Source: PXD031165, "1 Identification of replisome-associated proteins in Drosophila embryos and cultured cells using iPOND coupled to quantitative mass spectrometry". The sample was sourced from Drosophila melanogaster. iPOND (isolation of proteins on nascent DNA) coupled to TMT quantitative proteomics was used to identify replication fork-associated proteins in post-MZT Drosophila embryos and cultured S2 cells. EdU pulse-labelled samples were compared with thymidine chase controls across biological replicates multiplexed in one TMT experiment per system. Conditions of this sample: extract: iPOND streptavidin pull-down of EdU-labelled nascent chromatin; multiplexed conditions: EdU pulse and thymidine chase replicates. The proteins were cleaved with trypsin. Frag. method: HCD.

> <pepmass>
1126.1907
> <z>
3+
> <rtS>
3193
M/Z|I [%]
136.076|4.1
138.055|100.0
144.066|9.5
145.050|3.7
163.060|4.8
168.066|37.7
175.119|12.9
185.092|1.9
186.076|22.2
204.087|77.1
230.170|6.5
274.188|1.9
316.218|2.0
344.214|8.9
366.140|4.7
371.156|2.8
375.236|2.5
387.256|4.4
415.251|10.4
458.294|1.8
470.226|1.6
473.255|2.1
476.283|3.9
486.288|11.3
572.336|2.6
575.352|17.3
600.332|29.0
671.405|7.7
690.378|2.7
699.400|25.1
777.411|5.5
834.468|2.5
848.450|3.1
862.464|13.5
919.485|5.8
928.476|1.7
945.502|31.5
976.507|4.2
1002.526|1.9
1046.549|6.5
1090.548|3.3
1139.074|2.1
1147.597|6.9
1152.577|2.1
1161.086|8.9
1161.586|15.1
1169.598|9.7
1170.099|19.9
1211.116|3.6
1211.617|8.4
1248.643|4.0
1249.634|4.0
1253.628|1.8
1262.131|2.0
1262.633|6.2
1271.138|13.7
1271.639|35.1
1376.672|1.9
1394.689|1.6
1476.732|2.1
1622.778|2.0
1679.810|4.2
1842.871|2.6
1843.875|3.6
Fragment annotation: y1 175.119 | y2 274.188 | y3 375.236 | y4 476.283 | y5 575.352 | y6 690.378 | y7 777.411 | y8 848.450 | y9 945.502 | y9(2+) 473.255 | y10 1046.549 | y11 1147.597 | y12 1248.643 | y15 1476.732 | b1 344.214 | b2 415.251 | b3 486.288 | b4 600.332 | b5 699.400 | b6 862.464 | b7 919.485 | b8 976.507 | b9 1090.548 | y9-17 928.476 | y16-17 1622.778 | b12-17 1376.672 | a1 316.218 | a2 387.256 | a3 458.294 | a4 572.336 | a5 671.405 | a6 834.468 | HexNAc fragment 138.055 | HexNAc fragment 144.066 | HexNAc-2H2O 168.066 | HexNAc-H2O 186.076 | HexNAc 204.087 | HexHexNAc 366.140 | Y0(2+) 1169.598 | Y1(2+) 1271.138 | internal-PASD 371.156 | internal-PASDV 470.226 | immonium Y 136.076 | intact tag 230.170 | Y0(2+) isotope 1170.099 | Y1(2+) isotope 1271.639
Candidate: (+229.16)-NAANVYGGNTTTPASDVTTVR carrying about 1038 Da of N-glycan of unsettled composition
Match probability: 90%